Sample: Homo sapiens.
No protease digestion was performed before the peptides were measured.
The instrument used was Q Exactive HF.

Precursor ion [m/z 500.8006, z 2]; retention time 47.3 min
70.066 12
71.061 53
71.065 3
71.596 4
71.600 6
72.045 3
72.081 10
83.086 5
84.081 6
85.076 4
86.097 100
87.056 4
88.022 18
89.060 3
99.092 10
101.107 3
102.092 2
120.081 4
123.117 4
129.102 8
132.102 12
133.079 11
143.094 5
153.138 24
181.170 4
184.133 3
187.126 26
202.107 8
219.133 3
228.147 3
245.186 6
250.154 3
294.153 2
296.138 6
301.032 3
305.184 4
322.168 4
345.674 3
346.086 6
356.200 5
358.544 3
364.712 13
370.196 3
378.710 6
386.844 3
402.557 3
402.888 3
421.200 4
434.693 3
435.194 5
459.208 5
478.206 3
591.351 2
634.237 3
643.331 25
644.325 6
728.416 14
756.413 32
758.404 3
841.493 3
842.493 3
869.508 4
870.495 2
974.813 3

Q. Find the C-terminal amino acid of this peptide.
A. Leucine or isoleucine, written L/I.

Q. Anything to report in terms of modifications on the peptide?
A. No, none to report.

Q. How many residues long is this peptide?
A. Peptide length = 9 residues.

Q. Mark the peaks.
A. 132.102 [y1 +L], 245.186 [y2 +L], 228.147 [b2 +AR], 643.331 [b6], 322.168 [b6^2+], 756.413 [b7 +L], 378.710 [b7^2+], 869.508 [b8 +L], 370.196 [b7-NH3^2+], 728.416 [a7], 70.066 [immonium P], 86.097 [immonium L/I], 87.056 [immonium N], 120.081 [immonium F]

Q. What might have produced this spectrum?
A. ARFPGNLLL [fairly high, 85%]

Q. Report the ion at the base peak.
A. At m/z 86.097: immonium L/I, corresponding to the immonium ion of leucine or isoleucine.

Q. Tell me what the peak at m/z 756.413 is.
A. m/z 756.413 represents b7, namely the first 7 residues (ARFPGNL), charge 1+.